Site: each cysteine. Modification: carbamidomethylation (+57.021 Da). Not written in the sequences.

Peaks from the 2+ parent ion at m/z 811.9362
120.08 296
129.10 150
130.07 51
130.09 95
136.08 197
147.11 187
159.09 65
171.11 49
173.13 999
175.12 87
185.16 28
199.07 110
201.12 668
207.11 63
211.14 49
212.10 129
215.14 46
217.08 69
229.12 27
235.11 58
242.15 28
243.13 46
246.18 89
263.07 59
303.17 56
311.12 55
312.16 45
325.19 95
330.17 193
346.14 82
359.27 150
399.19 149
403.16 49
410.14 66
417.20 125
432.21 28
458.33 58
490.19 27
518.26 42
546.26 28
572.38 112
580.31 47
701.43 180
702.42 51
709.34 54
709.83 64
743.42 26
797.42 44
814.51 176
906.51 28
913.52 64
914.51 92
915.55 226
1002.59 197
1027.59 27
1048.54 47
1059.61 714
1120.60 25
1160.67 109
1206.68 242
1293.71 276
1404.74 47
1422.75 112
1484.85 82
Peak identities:
m/z 147.11: y1 +K
m/z 246.18: y2 +V
m/z 359.27: y3 +L
m/z 458.33: y4 +V
m/z 572.38: y5 +N
m/z 814.51: y7 +IE
m/z 915.55: y8 +T
m/z 1002.59: y9 +S
m/z 1059.61: y10 +G
m/z 1206.68: y11 +F
m/z 1293.71: y12 +S
m/z 1422.75: y13 +E
m/z 201.12: b2 +SI
m/z 330.17: b3 +E
m/z 417.20: b4 +S
m/z 129.10: y1-H2O
m/z 130.09: y1-NH3
m/z 1404.74: y13-H2O
m/z 312.16: b3-H2O
m/z 399.19: b4-H2O
m/z 546.26: b5-H2O
m/z 173.13: a2
m/z 199.07: internal-ES-H2O
m/z 207.11: internal-SF-CO
m/z 215.14: internal-TI
m/z 217.08: internal-ES
m/z 235.11: internal-SF
m/z 243.13: internal-IE
m/z 120.08: F immonium
Candidates: {"SIESFGSTIENVLVK": "secure, 99%"}
Theoretical neutral mass: 1621.8563 Da
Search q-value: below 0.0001
Taxon: Nasonia vitripennis
Neutral mass: 1621.858 Da

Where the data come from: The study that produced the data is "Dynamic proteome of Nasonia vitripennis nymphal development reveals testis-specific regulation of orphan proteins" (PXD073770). Species: Nasonia vitripennis. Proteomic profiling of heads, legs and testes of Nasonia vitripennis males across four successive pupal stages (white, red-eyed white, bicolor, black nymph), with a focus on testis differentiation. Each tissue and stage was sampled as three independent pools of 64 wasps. Digestion of the proteins employed trypsin. The data come from Q Exactive HF.